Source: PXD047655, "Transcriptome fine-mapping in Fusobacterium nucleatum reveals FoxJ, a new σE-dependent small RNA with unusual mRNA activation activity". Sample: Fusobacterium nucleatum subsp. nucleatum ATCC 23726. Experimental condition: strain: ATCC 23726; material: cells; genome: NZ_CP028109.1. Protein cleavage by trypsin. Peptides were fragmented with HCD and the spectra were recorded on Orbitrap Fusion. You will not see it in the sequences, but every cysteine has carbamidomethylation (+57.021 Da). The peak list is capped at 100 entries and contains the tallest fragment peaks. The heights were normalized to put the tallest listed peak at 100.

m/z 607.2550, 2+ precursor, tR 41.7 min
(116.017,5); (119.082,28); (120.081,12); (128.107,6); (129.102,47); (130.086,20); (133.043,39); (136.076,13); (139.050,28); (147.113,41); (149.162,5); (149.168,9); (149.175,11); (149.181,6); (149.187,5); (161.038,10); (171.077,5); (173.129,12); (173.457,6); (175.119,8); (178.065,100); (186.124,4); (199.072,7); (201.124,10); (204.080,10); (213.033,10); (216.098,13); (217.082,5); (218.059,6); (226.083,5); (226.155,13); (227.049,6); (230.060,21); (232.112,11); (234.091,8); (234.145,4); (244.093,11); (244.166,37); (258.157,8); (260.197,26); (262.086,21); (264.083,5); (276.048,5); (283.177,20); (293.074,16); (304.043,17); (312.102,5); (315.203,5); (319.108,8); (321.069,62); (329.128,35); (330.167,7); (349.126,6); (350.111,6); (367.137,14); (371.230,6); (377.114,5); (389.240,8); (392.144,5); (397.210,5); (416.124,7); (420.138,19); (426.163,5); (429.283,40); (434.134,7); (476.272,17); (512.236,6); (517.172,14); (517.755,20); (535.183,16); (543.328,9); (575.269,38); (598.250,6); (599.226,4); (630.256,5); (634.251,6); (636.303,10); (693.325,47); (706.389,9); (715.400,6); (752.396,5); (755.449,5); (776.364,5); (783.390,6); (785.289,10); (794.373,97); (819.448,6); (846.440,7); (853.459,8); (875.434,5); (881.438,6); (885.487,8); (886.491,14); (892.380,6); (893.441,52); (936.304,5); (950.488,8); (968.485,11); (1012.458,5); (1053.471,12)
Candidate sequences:
#1 CCVTGCSEIK, probability 99%
Modifications: only the fixed ones; Precursor error: +1.4 ppm; Intensity explained: 39%; Taxon: Fusobacterium nucleatum
Fragment matches: 129.102 [y1-H2O] | 130.086 [y1-NH3] | 133.043 [a1] | 147.113 [y1] | 260.197 [y2] | 293.074 [a2] | 319.108 [internal TGC] | 321.069 [b2] | 330.167 [internal SEI] | 371.230 [y3-H2O] | 377.114 [internal CSE] | 389.240 [y3] | 392.144 [a3] | 420.138 [b3] | 434.134 [internal GCSE] | 476.272 [y4] | 598.250 [p-H2O++] | 636.303 [y5] | 693.325 [y6] | 776.364 [y7-H2O] | 794.373 [y7] | 875.434 [y8-H2O] | 893.441 [y8] | 936.304 [b8-H2O] | 1053.471 [y9]
Likely co-fragmented peptide: NEDFYNGPKK (2+, m/z 606.29): 244.093 [b2] | 429.283 [y4] | 543.328 [y5] | 706.389 [y6] | 853.459 [y7] | 968.485 [y8]